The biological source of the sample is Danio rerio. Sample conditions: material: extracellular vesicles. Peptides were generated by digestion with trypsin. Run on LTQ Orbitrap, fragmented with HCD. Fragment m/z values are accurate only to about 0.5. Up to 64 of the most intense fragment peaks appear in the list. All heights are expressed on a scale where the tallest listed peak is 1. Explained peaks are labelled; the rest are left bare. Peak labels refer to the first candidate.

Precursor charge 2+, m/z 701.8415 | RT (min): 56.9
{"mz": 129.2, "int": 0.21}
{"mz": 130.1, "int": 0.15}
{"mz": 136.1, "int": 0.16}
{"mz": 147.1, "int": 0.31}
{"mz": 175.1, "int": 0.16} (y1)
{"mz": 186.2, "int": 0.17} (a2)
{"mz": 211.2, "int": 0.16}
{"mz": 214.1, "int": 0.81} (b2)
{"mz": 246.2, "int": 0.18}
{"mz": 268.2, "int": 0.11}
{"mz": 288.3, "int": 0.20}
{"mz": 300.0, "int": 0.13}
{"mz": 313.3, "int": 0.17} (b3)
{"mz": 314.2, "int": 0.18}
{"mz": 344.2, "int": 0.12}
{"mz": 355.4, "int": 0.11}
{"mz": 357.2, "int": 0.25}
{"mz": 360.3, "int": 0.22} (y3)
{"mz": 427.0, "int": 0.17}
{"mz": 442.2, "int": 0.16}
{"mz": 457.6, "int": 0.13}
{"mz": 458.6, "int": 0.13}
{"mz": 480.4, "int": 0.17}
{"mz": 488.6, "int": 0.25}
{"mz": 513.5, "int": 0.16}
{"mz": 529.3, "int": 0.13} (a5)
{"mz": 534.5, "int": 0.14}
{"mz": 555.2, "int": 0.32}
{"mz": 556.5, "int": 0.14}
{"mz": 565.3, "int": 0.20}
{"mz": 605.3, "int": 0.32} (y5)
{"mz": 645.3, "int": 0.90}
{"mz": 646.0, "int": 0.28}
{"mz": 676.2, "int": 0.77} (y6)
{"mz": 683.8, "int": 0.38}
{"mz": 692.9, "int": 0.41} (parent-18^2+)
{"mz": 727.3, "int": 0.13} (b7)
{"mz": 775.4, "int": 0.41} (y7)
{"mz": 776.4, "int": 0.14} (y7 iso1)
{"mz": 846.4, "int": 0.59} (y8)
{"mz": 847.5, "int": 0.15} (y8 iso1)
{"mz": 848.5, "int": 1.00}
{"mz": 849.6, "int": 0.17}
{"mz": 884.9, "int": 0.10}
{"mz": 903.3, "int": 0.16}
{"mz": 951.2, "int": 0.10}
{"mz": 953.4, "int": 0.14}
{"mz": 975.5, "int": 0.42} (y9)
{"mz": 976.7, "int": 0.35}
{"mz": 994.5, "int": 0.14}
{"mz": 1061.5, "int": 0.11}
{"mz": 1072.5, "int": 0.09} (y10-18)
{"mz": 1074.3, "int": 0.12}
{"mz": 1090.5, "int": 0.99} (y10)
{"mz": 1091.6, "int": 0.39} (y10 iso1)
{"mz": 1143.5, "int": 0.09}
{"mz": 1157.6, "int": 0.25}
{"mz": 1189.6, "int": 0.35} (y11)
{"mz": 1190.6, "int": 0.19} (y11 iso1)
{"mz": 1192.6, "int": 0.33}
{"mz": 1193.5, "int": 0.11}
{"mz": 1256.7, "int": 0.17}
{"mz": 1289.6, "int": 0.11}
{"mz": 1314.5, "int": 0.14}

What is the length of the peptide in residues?
13 amino acid residues.

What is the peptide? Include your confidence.
VNVDEAVANMGQR
Certainty: 99%

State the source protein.
Si:ch211-286o17.1 (si:ch211-286o17.1, A0A0R4IT40), residues 181 to 193.

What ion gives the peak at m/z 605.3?
The annotation at m/z 605.3 is y5, which stands for the last 5 residues (NMGQR), charge 1+.